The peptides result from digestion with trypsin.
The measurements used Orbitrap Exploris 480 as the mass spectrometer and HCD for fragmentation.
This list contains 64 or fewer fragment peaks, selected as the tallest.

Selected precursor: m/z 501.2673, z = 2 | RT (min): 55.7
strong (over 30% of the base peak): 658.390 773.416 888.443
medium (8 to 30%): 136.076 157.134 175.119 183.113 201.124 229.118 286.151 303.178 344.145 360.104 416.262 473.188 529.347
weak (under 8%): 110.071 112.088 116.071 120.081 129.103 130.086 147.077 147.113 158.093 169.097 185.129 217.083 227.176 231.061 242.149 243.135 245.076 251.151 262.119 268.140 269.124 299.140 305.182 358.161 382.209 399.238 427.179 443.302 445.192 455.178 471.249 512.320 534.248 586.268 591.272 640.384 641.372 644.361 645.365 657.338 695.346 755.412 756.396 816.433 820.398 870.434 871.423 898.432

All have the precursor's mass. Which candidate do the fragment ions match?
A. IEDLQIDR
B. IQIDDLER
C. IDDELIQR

Option: C; peptide: IDDELIQR. Ion types: b and y; matched: 6 for A, 3 for B and 11 for C.

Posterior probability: 99%
Fragment annotation: 112.09 -> Imm-R-NH3; 158.09 -> y1-NH3; 175.12 -> y1; 201.12 -> a2; 217.08 -> int DE-CO; 227.18 -> int LI; 229.12 -> b2; 231.06 -> int DD; 242.15 -> int IQ; 243.14 -> int EL; 245.08 -> int DE; 286.15 -> y2-NH3; 303.18 -> y2; 344.15 -> b3; 358.16 -> int DEL; 360.10 -> int DDE; 399.24 -> y3-NH3; 416.26 -> y3; 445.19 -> a4; 455.18 -> b4-H2O; 471.25 -> int DELI; 473.19 -> b4; 512.32 -> y4-NH3; 529.35 -> y4; 586.27 -> b5; 640.38 -> y5-H2O; 658.39 -> y5; 755.41 -> y6-H2O; 756.40 -> y6-NH3; 773.42 -> y6; 870.43 -> y7-H2O; 871.42 -> y7-NH3; 888.44 -> y7